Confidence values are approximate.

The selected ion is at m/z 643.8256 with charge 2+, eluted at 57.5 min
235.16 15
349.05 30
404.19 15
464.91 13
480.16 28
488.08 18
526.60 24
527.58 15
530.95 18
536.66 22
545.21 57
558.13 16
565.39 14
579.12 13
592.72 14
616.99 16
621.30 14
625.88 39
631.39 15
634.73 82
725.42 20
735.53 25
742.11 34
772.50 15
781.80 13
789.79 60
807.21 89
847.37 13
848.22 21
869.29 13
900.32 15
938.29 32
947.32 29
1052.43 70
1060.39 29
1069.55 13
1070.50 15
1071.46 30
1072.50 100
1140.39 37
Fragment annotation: 235.16 (b2); 349.05 (b3); 404.19 (y7(2+)); 480.16 (b4); 488.08 (y4); 526.60 (y9(2+)); 545.21 (y5); 634.73 (precursor-H2O(2+)); 742.11 (b6); 807.21 (y7); 938.29 (y8); 1052.43 (y9); 1140.39 (b10)
Likeliest peptide: AYNMYVGEVIK
Posterior probability: 99%
Explained intensity: 46%; Cleavages seen: 6 of 10; Precursor neutral mass: 1285.637 Da; Stretches of unproven order: A1-Y2, Y5-V6, E8-I10

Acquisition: enzyme=trypsin. Acquisition details: instrument Orbitrap Fusion Lumos, fragmentation CID. The fragment scans are low resolution (about ±0.5 m/z).